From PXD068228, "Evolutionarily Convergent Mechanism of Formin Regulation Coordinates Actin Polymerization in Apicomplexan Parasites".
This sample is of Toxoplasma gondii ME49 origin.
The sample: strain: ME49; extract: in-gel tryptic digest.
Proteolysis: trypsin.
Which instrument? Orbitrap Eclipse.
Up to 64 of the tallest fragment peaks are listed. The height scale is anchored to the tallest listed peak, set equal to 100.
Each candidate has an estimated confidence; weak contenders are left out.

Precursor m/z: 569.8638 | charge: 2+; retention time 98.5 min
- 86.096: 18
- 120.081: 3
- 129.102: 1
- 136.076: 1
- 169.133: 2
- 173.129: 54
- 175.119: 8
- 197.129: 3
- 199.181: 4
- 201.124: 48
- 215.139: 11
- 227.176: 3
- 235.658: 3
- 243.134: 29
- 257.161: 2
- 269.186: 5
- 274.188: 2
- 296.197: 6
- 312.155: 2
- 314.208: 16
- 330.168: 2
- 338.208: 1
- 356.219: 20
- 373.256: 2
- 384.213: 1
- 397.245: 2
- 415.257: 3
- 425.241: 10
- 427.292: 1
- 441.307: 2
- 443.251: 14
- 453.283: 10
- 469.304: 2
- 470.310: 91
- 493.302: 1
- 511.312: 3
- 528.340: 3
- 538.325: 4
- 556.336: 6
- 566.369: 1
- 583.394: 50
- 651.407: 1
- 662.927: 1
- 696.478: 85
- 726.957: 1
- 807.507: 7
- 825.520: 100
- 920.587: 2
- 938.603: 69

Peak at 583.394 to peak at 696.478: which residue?
The residue mass of leucine or isoleucine (L/I) is 113.084, which matches the gap of 113.084.

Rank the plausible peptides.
{"SLLELIPVVR": "99%"}

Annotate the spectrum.
175.119 → y1
274.188 → y2
373.256 → y3
470.310 → y4
583.394 → y5
696.478 → y6
825.520 → y7
938.603 → y8
201.124 → b2
314.208 → b3
443.251 → b4
556.336 → b5
257.161 → y2-NH3
453.283 → y4-NH3
566.369 → y5-NH3
807.507 → y7-H2O
920.587 → y8-H2O
296.197 → b3-H2O
425.241 → b4-H2O
538.325 → b5-H2O
651.407 → b6-H2O
173.129 → a2
415.257 → a4
528.340 → a5
169.133 → internal PV-CO
197.129 → internal PV
199.181 → internal LL-CO
215.139 → internal LE-CO
227.176 → internal LL
243.134 → internal LE
338.208 → internal LLE-H2O
356.219 → internal LLE
469.304 → internal LLEL
86.096 → immonium L/I

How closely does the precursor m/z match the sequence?
Theoretical m/z = 569.8633, thus error = +0.8 ppm.

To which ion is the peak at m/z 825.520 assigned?
m/z 825.520: y7, the last 7 residues (ELIPVVR), charge 1+.

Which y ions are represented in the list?
y1, y2, y3, y4, y5, y6, y7 and y8.